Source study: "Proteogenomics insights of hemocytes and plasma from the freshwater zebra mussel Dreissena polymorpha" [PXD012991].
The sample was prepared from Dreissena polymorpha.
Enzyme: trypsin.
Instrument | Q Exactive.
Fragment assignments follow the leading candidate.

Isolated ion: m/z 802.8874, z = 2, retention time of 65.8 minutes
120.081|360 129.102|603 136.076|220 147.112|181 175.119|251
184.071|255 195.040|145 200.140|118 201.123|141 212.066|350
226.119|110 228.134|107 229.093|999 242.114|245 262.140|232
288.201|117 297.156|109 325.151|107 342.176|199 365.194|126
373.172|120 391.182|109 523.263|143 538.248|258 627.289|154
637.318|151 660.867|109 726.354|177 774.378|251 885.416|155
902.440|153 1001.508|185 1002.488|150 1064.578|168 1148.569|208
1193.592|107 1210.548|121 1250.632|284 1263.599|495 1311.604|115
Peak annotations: 147.11 (y1); 262.14 (y2); 391.18 (y3); 538.25 (y4); 637.32 (y5); 774.38 (y6); 902.44 (y7); 1001.51 (y8); 1148.57 (y9); 1263.60 (y10); 229.09 (b2); 342.18 (b3); 129.10 (y1-H2O); 373.17 (y3-H2O); 885.42 (y7-NH3); 212.07 (b2-NH3); 325.15 (b3-NH3); 200.14 (NI-CO internal); 228.13 (NI internal); 365.19 (VQH internal); 120.08 (F immonium)
ID: NNIDFVQHVFEDK
Probability correct: 99%
Other possibilities: nothing close
PTMs: none | Elemental formula: C72H105N19O23 | Precursor mass error: -1.8 ppm | Intensity explained: 64% | Bonds covered: 11 of 12 | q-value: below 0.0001 | Source protein: Peptidase M3A/M3B catalytic domain-containing protein (DPMN_137529, A0A9D4G236) | Residues whose order the peaks leave open: none